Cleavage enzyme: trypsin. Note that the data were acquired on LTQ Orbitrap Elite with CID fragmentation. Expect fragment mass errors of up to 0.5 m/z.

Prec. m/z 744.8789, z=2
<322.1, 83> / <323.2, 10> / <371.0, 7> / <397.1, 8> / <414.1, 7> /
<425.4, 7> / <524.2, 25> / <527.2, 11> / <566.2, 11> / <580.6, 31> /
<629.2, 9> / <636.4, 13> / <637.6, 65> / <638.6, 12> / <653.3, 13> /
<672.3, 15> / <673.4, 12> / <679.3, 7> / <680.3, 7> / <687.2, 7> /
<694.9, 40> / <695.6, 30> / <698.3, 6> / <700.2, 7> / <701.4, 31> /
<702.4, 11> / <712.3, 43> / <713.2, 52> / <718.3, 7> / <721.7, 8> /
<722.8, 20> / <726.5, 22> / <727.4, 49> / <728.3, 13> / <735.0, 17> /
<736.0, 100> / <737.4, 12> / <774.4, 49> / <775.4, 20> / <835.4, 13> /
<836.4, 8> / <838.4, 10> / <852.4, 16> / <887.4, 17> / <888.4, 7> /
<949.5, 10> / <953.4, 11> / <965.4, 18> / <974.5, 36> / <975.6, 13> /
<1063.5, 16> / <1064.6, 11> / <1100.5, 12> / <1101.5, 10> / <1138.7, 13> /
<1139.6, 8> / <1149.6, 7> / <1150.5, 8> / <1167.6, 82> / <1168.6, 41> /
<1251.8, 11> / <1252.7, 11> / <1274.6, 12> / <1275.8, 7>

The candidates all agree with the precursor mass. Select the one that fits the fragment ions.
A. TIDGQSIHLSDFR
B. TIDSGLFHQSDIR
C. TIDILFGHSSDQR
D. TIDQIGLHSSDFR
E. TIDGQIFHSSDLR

Answer: A (TIDGQSIHLSDFR). A count of matched b and y ions gives 12 for A, 3 for B, 4 for C, 8 for D and 5 for E.

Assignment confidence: 99%
Matched peaks: [(322.1, "y2"), (524.2, "y4"), (580.6, "y10++"), (637.6, "y11++"), (698.3, "b7-NH3"), (736.0, "precursor-H2O++"), (774.4, "y6"), (775.4, "y6 iso1"), (835.4, "b8-NH3"), (836.4, "b8-NH3 iso1"), (852.4, "b8"), (887.4, "y7"), (888.4, "y7 iso1"), (965.4, "b9"), (974.5, "y8"), (975.6, "y8 iso1"), (1149.6, "b11-H2O"), (1150.5, "b11-NH3"), (1167.6, "b11"), (1168.6, "b11 iso1"), (1274.6, "y11"), (1275.8, "y11 iso1")]